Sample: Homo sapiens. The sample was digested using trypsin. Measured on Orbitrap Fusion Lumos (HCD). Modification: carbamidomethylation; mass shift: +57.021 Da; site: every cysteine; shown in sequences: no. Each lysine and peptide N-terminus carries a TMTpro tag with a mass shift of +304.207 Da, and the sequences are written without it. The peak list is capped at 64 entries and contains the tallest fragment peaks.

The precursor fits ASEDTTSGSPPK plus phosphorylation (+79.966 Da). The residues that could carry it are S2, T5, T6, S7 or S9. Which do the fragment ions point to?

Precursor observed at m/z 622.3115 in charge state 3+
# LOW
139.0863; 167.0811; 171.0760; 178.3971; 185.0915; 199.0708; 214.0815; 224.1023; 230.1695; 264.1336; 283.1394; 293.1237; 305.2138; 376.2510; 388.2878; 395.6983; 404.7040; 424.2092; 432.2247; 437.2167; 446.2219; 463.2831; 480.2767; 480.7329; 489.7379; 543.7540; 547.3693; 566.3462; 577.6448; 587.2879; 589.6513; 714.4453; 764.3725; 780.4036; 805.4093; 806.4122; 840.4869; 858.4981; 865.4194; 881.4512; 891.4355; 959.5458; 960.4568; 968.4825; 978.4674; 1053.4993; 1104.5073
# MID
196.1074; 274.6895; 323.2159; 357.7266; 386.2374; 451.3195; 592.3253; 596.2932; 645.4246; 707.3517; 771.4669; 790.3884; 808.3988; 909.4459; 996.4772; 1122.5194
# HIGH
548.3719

site: S9 | peptide: ASEDTTSGS[Phospho]PPK. b7 at 996.4772 and b8 at 1053.4993: consistent with S9, not with S7. Placement on S9 fits b6 at 909.4459, b7 at 996.4772 and b8 at 1053.4993; placement on T6 does not. Checked against b5 at 808.3988, b6 at 909.4459 and b7 at 996.4772: S9 fits, no fit for T5.

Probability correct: 99%
Fragment ions:
451.3195	y1
548.3719	y2
274.6895	y2 2+
645.4246	y3
323.2159	y3 2+
376.2510	b1
463.2831	b2
592.3253	b3
707.3517	b4
808.3988	b5
909.4459	b6
996.4772	b7
1053.4993	b8
714.4453	y4-H3PO4
357.7266	y4-H3PO4 2+
771.4669	y5-H3PO4
386.2374	y5-H3PO4 2+
858.4981	y6-H3PO4
959.5458	y7-H3PO4
480.2767	y7-H3PO4 2+
790.3884	b5-H2O
891.4355	b6-H2O
978.4674	b7-H2O
1122.5194	b9-H3PO4
780.4036	a5
881.4512	a6
968.4825	a7
589.6513	prec-H3PO4 3+
305.2138	tag ion